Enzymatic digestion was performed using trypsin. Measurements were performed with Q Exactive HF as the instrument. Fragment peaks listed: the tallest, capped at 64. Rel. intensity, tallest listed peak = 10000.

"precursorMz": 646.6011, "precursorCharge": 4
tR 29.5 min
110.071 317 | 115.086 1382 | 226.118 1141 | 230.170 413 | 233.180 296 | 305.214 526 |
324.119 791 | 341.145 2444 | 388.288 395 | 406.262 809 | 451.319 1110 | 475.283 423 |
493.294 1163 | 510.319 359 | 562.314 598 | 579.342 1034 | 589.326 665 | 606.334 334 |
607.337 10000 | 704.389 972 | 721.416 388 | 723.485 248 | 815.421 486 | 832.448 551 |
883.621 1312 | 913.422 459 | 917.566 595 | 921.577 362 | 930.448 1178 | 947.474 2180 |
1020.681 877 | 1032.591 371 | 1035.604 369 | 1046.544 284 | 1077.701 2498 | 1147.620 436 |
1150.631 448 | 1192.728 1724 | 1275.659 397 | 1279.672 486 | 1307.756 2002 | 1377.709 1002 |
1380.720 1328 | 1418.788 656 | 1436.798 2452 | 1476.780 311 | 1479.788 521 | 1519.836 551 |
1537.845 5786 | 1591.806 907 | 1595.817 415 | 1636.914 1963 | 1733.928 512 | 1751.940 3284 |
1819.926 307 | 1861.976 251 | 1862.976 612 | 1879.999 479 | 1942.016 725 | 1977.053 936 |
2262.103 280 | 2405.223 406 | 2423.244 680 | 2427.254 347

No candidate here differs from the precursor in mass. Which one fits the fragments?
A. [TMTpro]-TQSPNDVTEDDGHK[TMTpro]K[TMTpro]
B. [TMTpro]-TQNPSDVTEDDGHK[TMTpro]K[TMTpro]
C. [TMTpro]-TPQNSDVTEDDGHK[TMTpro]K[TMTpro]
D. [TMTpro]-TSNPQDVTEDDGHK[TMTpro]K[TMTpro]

D; [TMTpro]-TSNPQDVTEDDGHK[TMTpro]K[TMTpro].

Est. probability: 99%
Labelled peaks:
Imm-H: 110.07
int PQ: 226.12
intact tag: 305.21
int PQD: 341.15
b1: 406.26
y1: 451.32
b2-H2O: 475.28
b2: 493.29
a3: 579.34
b3-H2O: 589.33
b3: 607.34
b4: 704.39
b5-NH3: 815.42
b5: 832.45
y2: 883.62
b6-NH3: 930.45
b6: 947.47
y3: 1020.68
b7: 1046.54
y4: 1077.70
y5: 1192.73
y6: 1307.76
y7-H2O: 1418.79
y7: 1436.80
y8-H2O: 1519.84
y8: 1537.85
y9: 1636.91
y10-H2O: 1733.93
y10: 1751.94
y11-H2O: 1861.98
y11-NH3: 1862.98
y11: 1880.00
y12: 1977.05